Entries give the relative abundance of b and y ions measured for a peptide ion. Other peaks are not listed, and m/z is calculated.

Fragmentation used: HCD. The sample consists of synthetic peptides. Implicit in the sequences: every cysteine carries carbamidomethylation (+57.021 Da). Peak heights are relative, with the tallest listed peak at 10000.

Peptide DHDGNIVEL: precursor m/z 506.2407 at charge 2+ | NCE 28
652.269 ... 10000 b6
751.337 ... 4194 b7
539.184 ... 3655 b5
132.102 ... 3481 y1
880.380 ... 2238 b8
261.145 ... 1111 y2
253.093 ... 809 b2
376.172 ... 587 b7^2+

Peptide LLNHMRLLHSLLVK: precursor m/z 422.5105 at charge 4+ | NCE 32
147.113 ... 10000 y1
608.343 ... 2546 b10^2+
246.181 ... 1978 y2
525.317 ... 1479 y13^3+
227.175 ... 1417 b2
605.379 ... 1349 y10^2+
487.622 ... 1072 y12^3+
449.608 ... 966 y11^3+
673.908 ... 939 y11^2+
878.503 ... 936 b7
664.885 ... 899 b11^2+
359.265 ... 864 y3
559.381 ... 859 y5
765.419 ... 821 b6
439.755 ... 800 b7^2+
496.297 ... 767 b8^2+
564.827 ... 631 b9^2+
696.440 ... 553 y6
472.349 ... 550 y4
730.930 ... 541 y12^2+
405.897 ... 500 b10^3+
348.724 ... 484 y6^2+
991.587 ... 469 b8
383.213 ... 429 b6^2+

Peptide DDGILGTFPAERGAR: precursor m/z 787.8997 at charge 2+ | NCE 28
672.873 ... 10000 y13^2+
730.386 ... 4634 y14^2+
288.083 ... 720 b3
401.167 ... 654 b4
459.279 ... 543 y4
587.820 ... 532 y11^2+
756.411 ... 518 y7
175.119 ... 443 y1
1061.549 ... 281 y10
1400.680 ... 254 b14
1174.633 ... 246 y11
531.278 ... 244 y10^2+
303.178 ... 221 y3
378.709 ... 159 y7^2+
588.321 ... 150 y5
644.362 ... 144 y12^2+
514.251 ... 121 b5
502.767 ... 120 y9^2+
452.243 ... 111 y8^2+
672.320 ... 93 b7
571.272 ... 83 b6
1272.622 ... 81 b12
903.480 ... 75 y8
1004.527 ... 58 y9
231.061 ... 57 b2
659.358 ... 45 y6

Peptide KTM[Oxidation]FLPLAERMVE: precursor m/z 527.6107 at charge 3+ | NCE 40
734.350 ... 10000 y6
637.338 ... 7583 b5
148.060 ... 6387 y1
524.254 ... 5078 b4
847.434 ... 3862 y7
944.487 ... 3474 y8
663.313 ... 2876 y5
377.185 ... 1426 b3
534.270 ... 1329 y4
602.331 ... 965 b10^2+
602.823 ... 591 y10^2+
472.747 ... 518 y8^2+
319.173 ... 497 b5^2+
367.699 ... 431 b6^2+
230.150 ... 428 b2
247.129 ... 238 y2
332.160 ... 208 y5^2+

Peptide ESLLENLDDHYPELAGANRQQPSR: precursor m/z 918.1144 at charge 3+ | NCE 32
862.435 ... 10000 y15^2+
712.374 ... 6855 y13^2+
1155.547 ... 6138 y20^2+
977.462 ... 5669 y17^2+
1091.025 ... 4934 y19^2+
919.948 ... 4724 y16^2+
793.905 ... 4072 y14^2+
1034.004 ... 3716 y18^2+
330.166 ... 2708 b3
599.326 ... 2372 y11^2+
1212.089 ... 2218 y21^2+
217.082 ... 1794 b2
175.119 ... 1259 y1
507.265 ... 878 y9^2+
542.784 ... 870 y10^2+

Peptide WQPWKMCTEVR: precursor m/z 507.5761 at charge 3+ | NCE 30
603.792 ... 10000 y9^2+
795.349 ... 3904 y6
923.444 ... 3828 y7
555.265 ... 2146 y8^2+
664.308 ... 1758 y5
462.225 ... 1699 y7^2+
274.187 ... 1542 y2
315.145 ... 1539 b2
1109.523 ... 762 y8
504.278 ... 572 y4
175.119 ... 505 y1

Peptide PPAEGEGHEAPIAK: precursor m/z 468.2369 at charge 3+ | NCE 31
653.325 ... 10000 y13^2+
488.212 ... 7544 b10^2+
147.113 ... 3401 y1
452.693 ... 3240 b9^2+
604.799 ... 3179 y12^2+
218.150 ... 2729 y2
536.738 ... 2512 b11^2+
628.366 ... 2454 y6
388.172 ... 2076 b8^2+
428.287 ... 2019 y4
499.324 ... 1825 y5
593.280 ... 1721 b12^2+
569.280 ... 1447 y11^2+
975.417 ... 1359 b10
638.278 ... 1204 b7
411.727 ... 1161 y8^2+
581.257 ... 837 b6
383.216 ... 828 y7^2+
628.799 ... 657 b13^2+
822.447 ... 632 y8
504.759 ... 592 y10^2+
1008.511 ... 587 y10
195.113 ... 355 b2
775.337 ... 352 b8
395.193 ... 350 b4
1137.553 ... 348 y11
765.425 ... 283 y7
951.489 ... 207 y9

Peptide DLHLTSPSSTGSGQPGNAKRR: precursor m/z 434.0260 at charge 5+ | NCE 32
399.738 ... 10000 y7^2+
175.119 ... 2988 y1
535.794 ... 1190 y10^2+
564.305 ... 1102 y11^2+
366.177 ... 1098 b3
351.212 ... 999 y6^2+
492.278 ... 829 y9^2+
479.261 ... 683 b4
266.828 ... 675 y7^3+
667.341 ... 604 b6
580.309 ... 565 b5
382.701 ... 374 b7^2+
463.768 ... 326 y8^2+
322.701 ... 220 y5^2+
701.861 ... 185 y14^2+
426.217 ... 170 b8^2+
764.394 ... 163 b7
240.134 ... 108 b4^2+

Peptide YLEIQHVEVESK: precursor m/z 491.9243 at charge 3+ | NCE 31
599.309 ... 10000 y10^2+
234.145 ... 7280 y2
655.851 ... 7051 y11^2+
827.426 ... 5552 y7
147.113 ... 4434 y1
690.367 ... 4329 y6
591.298 ... 4297 y5
277.155 ... 3340 b2
534.788 ... 2766 y9^2+
414.217 ... 2578 y7^2+
363.187 ... 2554 y3
462.256 ... 2430 y4
955.484 ... 1946 y8
478.246 ... 1586 y8^2+
1068.568 ... 443 y9
647.340 ... 313 b5